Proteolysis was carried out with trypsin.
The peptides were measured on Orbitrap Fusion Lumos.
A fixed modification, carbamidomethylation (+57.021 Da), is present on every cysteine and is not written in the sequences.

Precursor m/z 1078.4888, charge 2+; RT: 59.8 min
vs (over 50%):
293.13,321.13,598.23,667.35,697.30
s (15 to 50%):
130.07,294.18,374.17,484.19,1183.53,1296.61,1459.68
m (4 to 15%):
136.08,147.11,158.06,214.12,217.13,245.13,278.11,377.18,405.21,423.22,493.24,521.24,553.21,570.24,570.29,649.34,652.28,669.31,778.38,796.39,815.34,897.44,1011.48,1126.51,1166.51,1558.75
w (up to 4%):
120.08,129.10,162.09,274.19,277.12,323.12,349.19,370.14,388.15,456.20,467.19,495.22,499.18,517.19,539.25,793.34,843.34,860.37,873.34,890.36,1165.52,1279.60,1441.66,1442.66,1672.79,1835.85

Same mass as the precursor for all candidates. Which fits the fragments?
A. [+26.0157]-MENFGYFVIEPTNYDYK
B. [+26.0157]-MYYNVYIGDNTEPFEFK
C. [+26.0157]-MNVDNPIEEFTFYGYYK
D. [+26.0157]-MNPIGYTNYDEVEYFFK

Select B ([+26.0157]-MYYNVYIGDNTEPFEFK). Matched b and y ions stand at 2 for A, 21 for B, 4 for C and 3 for D.

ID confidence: 90%
Peak assignments:
mz,ion
147.11,y_1
294.18,y_2
423.22,y_3
570.29,y_4
667.35,y_5
796.39,y_6
897.44,y_7
1011.48,y_8
1126.51,y_9
1183.53,y_10
1296.61,y_11
1459.68,y_12
1558.75,y_13
1672.79,y_14
1835.85,y_15
158.06,b_1
321.13,b_2
484.19,b_3
598.23,b_4
697.30,b_5
860.37,b_6
129.10,y_1-H2O
405.21,y_3-H2O
649.34,y_5-H2O
778.38,y_6-H2O
1165.52,y_10-H2O
1166.51,y_10-NH3
1279.60,y_11-NH3
1441.66,y_12-H2O
1442.66,y_12-NH3
843.34,b_6-NH3
130.07,a_1
293.13,a_2
456.20,a_3
570.24,a_4
669.31,a_5
214.12,internal NV
217.13,internal PF-CO
245.13,internal PF
277.12,internal FE
278.11,internal YN
374.17,internal EPF
377.18,internal YNV
388.15,internal GDNT
521.24,internal PFEF
120.08,Imm-F
136.08,Imm-Y